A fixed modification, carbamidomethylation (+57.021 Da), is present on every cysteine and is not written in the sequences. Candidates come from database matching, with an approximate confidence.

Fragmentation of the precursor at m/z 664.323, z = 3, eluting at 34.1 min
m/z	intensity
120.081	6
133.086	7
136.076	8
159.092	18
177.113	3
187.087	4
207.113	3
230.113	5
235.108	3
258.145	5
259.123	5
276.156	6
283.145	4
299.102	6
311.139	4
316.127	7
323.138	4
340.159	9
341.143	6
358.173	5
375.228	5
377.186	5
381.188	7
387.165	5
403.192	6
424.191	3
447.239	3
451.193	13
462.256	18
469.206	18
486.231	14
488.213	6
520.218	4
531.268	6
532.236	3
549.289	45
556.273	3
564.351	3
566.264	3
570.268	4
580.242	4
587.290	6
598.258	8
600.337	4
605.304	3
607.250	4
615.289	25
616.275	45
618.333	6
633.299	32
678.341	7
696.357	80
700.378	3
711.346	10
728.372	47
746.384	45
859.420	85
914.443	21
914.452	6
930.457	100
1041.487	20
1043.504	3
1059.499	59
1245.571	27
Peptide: QQTQFLWEAYFSSVEK (0.98)
PTMs: none
Chemical formula: C93H131N21O28
Bond coverage: 12 of 15
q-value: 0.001
Protein match: Exostosin-1 (EXT1, Q16394)
Protein positions: 406-421
Protein's organism: Homo sapiens
Precursor neutral mass: 1989.947 Da
Assigned peaks: 276.156 is y2 | 375.228 is y3 | 462.256 is y4 | 549.289 is y5 | 696.357 is y6 | 859.420 is y7 | 930.457 is y8 | 1059.499 is y9 | 1245.571 is y10 | 358.173 is b3 | 486.231 is b4 | 633.299 is b5 | 746.384 is b6 | 258.145 is y2-H2O | 678.341 is y6-H2O | 1041.487 is y9-H2O | 340.159 is b3-H2O | 341.143 is b3-NH3 | 469.206 is b4-NH3 | 615.289 is b5-H2O | 616.275 is b5-NH3 | 728.372 is b6-H2O | 914.452 is b7-H2O | 1043.504 is b8-H2O | 605.304 is a5 | 207.113 is int(AY-CO) | 230.113 is int(QT) | 235.108 is int(AY) | 283.145 is int(YF-CO) | 311.139 is int(YF) | 316.127 is int(WE) | 387.165 is int(WEA) | 447.239 is int(FLW) | 120.081 is imm. F | 136.076 is imm. Y | 159.092 is imm. W

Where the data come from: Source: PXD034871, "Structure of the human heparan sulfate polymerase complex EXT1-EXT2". This one is from Homo sapiens. Sample conditions: strain: FreeStyle 293-F; material: purified recombinant protein complex (EXT1-EXT2); genotype: co-expression of N-terminally truncated EXT1 and EXT2 (His-tagged, secreted); extract: in-gel trypsin digest. Protease: trypsin. Measurements were performed with Q Exactive as the instrument.